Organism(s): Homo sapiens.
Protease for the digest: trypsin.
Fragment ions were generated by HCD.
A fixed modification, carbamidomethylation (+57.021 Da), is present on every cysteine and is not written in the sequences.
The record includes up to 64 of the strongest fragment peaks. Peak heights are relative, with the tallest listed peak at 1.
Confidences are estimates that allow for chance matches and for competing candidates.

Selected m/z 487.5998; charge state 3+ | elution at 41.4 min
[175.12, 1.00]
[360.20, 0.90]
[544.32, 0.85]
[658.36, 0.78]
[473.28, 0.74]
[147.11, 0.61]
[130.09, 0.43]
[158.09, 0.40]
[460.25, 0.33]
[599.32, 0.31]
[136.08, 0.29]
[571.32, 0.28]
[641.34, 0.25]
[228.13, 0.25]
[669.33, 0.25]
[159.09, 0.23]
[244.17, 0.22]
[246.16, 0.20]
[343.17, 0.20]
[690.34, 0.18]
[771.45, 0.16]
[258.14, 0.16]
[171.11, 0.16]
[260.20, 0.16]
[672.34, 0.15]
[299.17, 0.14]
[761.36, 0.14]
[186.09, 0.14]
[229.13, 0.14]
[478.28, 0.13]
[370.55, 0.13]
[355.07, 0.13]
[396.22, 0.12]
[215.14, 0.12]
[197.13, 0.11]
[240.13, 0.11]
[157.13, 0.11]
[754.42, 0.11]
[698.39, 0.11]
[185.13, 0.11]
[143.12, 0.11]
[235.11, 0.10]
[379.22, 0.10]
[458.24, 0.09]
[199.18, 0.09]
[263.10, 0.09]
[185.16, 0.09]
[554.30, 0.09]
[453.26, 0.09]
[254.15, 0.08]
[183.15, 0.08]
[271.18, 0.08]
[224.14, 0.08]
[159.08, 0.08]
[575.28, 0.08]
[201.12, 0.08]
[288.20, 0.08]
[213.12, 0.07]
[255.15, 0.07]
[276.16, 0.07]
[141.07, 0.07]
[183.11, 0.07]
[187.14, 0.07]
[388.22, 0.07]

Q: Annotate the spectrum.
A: 175.12 [y1], 246.16 [y2], 360.20 [y3], 473.28 [y4], 544.32 [y5], 658.36 [y6], 771.45 [y7], 171.11 [b1], 690.34 [b5], 158.09 [y1-NH3], 229.13 [y2-NH3], 343.17 [y3-NH3], 641.34 [y6-NH3], 754.42 [y7-NH3], 396.22 [b3-H2O], 672.34 [b5-H2O], 599.32 [b10-H2O²⁺], 143.12 [a1], 157.13 [internal-AL-CO], 185.13 [internal-AL], 186.09 [internal-NA], 228.13 [internal-LN], 235.11 [internal-DF-CO], 263.10 [internal-DF], 299.17 [internal-LNA]

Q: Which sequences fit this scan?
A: (ac)-KKDFELNALNAR
Confidence: 0.99
Other possibilities: none close